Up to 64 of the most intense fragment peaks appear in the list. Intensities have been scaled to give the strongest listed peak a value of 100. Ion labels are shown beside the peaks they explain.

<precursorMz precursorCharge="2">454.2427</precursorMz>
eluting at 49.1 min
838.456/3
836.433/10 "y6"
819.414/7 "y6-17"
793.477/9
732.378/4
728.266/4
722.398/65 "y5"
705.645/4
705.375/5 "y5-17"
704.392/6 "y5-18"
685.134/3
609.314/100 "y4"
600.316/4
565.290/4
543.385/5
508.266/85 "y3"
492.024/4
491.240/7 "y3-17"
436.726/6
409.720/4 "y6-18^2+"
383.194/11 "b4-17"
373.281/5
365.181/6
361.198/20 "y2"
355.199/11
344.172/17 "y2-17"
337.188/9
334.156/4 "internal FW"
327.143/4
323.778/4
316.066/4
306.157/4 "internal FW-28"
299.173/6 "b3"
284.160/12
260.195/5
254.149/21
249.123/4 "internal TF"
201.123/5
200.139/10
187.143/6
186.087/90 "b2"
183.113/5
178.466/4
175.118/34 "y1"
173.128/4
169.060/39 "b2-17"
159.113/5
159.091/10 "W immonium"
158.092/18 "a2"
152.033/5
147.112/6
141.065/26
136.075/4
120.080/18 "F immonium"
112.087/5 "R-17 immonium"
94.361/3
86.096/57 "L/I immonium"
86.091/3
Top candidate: ANLTFWR (prob. 0.99)
Modified residues: none
Calculated mass: 906.4712 Da
Bond coverage: 6 of 6
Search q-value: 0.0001
Neutral mass: 906.471 Da

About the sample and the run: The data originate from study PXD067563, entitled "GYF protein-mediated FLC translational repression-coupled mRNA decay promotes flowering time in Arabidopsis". Sample species: Arabidopsis thaliana. Digestion: trypsin. The mass spectrometer used was Orbitrap Eclipse, with HCD as the fragmentation method.